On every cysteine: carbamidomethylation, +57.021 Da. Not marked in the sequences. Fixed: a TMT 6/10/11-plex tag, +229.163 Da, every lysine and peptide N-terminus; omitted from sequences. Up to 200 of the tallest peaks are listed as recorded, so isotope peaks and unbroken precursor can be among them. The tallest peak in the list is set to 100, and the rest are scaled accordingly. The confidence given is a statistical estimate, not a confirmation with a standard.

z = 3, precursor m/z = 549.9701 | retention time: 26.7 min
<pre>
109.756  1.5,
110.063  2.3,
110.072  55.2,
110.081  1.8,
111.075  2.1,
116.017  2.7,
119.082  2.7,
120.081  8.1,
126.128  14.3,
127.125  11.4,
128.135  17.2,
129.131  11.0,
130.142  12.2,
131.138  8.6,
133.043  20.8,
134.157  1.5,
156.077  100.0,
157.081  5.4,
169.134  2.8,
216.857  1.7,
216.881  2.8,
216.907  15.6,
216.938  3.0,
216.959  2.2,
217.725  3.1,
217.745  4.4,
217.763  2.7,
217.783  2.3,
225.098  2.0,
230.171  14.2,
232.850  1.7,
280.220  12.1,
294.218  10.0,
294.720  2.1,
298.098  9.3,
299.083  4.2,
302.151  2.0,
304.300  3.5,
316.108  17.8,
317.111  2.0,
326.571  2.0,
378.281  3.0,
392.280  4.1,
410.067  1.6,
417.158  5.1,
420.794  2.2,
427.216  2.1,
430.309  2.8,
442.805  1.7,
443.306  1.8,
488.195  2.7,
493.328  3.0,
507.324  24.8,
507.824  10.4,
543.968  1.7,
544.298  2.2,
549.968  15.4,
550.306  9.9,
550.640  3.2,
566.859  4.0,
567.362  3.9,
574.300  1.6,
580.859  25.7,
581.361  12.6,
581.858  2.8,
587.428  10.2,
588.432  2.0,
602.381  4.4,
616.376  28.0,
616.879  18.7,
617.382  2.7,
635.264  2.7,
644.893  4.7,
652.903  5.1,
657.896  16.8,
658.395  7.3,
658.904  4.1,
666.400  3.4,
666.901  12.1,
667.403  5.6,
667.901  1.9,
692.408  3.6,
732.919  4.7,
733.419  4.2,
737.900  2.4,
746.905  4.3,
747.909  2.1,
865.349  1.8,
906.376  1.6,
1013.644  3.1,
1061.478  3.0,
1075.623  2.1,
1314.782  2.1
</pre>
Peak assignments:
- y1+, 156.077
- y2+, 316.108
- y3+, 417.158
- y4+, 488.195
- y5+, 635.264
- y7+, 865.349
- y9+, 1061.478
- b1+, 587.428
- b1++, 294.218
- b3++, 392.280
- b4++, 442.805
- b5+, 1013.644
- b5++, 507.324
- b6++, 580.859
- b7++, 616.376
- b8++, 666.901
- y2-H2O+, 298.098
- b8-H2O+, 1314.782
- b8-H2O++, 657.896
- p-H2O+++, 543.968
- p-NH3+++, 544.298
- p+++, 549.968
- imm. H, 110.072
- imm. F, 120.081
- imm. C(cam), 133.043
- cleaved tag, 230.171
- reporter, 126.128
- reporter, 127.125
- reporter, 128.135
- reporter, 129.131
- reporter, 130.142
- reporter, 131.138
- imm. H isotope, 111.075
- y1+ isotope, 157.081
- b1++ isotope, 294.720
- y2+ isotope, 317.111
- b4++ isotope, 443.306
- b5++ isotope, 507.824
- p+++ isotope, 550.306
- p+++ 2nd isotope, 550.640
- b6++ isotope, 581.361
- b6++ 2nd isotope, 581.858
- b1+ isotope, 588.432
- b7++ isotope, 616.879
- b7++ 2nd isotope, 617.382
- b8-H2O++ isotope, 658.395
- b8++ isotope, 667.403
- b8++ 2nd isotope, 667.901
Proposed sequence: KPVTEFATCH
Estimated confidence: 99%
Mods: only the fixed ones; Formula: C68[13C]8H120N16[15N]2O20S; Calculated mass: 1646.8856 Da; Backbone bonds with an ion: 8 of 9; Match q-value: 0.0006

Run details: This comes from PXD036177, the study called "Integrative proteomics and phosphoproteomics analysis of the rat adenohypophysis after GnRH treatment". The material is from Rattus norvegicus. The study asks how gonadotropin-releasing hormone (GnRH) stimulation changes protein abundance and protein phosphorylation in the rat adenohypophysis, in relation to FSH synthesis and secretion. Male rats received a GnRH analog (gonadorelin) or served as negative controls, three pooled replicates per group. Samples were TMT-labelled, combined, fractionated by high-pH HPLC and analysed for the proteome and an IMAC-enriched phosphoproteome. Sample conditions: material: adenohypophysis; multiplexed conditions: negative control and GnRH (gonadorelin) treated. Cleavage enzyme: trypsin. The mass spectrometer used was Q Exactive HF, with HCD as the fragmentation method.